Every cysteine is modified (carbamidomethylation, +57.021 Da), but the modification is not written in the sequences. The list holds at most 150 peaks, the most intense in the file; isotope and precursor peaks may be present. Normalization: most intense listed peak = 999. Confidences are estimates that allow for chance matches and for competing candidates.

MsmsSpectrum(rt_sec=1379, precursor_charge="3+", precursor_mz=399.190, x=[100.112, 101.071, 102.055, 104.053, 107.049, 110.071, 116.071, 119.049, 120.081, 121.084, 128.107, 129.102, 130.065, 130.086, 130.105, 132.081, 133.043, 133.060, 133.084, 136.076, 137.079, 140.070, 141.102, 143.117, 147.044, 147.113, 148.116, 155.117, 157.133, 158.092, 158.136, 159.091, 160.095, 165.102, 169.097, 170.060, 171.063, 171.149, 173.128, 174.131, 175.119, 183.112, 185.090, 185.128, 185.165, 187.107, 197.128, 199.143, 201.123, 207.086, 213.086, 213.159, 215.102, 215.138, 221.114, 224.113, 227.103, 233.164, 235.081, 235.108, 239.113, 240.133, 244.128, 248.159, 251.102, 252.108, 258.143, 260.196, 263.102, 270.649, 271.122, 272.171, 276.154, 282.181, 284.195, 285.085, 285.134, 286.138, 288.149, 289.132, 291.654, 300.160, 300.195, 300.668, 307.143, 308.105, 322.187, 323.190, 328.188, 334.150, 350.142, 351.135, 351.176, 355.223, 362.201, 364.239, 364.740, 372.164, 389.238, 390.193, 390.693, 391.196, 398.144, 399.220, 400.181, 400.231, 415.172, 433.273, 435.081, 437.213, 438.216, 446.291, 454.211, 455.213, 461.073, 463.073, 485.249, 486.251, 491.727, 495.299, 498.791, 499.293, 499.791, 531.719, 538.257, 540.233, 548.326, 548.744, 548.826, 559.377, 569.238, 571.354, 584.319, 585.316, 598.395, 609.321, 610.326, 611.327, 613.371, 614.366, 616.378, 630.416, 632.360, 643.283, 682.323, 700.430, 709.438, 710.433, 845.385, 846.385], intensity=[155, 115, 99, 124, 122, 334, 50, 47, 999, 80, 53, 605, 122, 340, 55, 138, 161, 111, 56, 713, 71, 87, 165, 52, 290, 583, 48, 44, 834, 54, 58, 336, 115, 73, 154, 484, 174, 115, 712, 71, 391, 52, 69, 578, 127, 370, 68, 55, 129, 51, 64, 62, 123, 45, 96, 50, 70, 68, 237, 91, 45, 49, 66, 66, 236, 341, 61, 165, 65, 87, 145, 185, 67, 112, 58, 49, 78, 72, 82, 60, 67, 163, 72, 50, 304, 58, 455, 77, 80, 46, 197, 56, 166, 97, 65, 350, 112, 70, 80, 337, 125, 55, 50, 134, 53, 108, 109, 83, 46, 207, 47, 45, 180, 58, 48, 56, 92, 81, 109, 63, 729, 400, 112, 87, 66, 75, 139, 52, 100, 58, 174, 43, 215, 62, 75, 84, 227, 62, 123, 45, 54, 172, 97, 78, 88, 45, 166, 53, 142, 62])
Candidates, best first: {"VNHYLDFCK": "near certain, 99%"}
Formula: C54H78N14O15S
Calculated mass: 1194.5492 Da
Share of listed intensity explained: 25%
Backbone bonds with an ion: 8 of 8
Observed mass: 1194.548 Da
Residues the ladder does not order: none
Labelled peaks: {"120.081": "imm F", "136.076": "imm Y", "129.102": "y1-H2O", "147.113": "y1", "130.086": "y1-NH3", "110.071": "imm H", "307.143": "y2", "454.211": "y3", "569.238": "y4", "351.176": "b3", "133.043": "imm C(cam)", "845.385": "y6", "491.727": "y7^2", "415.172": "internal-NHY", "682.323": "y5", "121.084": "imm F iso1", "540.233": "y8-NH3^2", "137.079": "imm Y iso1", "846.385": "y6 iso1", "289.132": "y2-H2O", "455.213": "y3 iso1", "130.105": "y1-H2O iso1", "548.744": "y8^2", "148.116": "y1 iso1", "334.150": "b3-NH3"}

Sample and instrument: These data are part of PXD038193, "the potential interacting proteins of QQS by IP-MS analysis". Organism: Arabidopsis thaliana. Experimental condition: material: anthers; time: flower stage 12-15; genotype: QQS overexpression (35S:QQS-GFP); extract: anti-GFP immunoprecipitation. Peptides were generated by digestion with trypsin. Precursors were fragmented using HCD; instrument: LTQ.